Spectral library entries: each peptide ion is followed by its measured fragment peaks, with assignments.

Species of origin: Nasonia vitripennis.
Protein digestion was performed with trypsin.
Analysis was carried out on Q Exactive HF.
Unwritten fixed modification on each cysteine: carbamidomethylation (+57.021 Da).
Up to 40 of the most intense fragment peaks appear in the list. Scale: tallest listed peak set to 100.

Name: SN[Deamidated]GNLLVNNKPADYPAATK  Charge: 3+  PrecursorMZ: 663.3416
147.113	25 y1;
175.119	8;
203.066	10 b2;
226.119	12;
243.145	9 internal NK;
248.160	12 y2;
278.153	16;
287.098	9 internal N[Deamidated]GN;
311.099	9;
323.133	10;
356.117	10 b4-H2O;
357.102	14 b4-NH3;
374.129	9 b4;
442.191	10;
459.221	11 a5;
467.239	9 y9++;
469.204	9 b5-H2O;
469.280	11 y5-H2O;
470.192	15 b5-NH3;
487.216	9 b5;
487.289	38 y5;
629.287	10;
645.326	22 y12++;
650.351	25 y6;
654.352	24;
654.853	29;
694.860	33 y13++;
751.404	31 y14++;
765.380	11 y7;
807.945	9 y15++;
839.431	70;
856.456	9 y16-NH3++;
885.499	11;
933.466	100 y9;
952.513	13;
980.599	10;
1048.568	15;
1110.592	26;
1179.602	15;
1197.616	59
Reliability: confident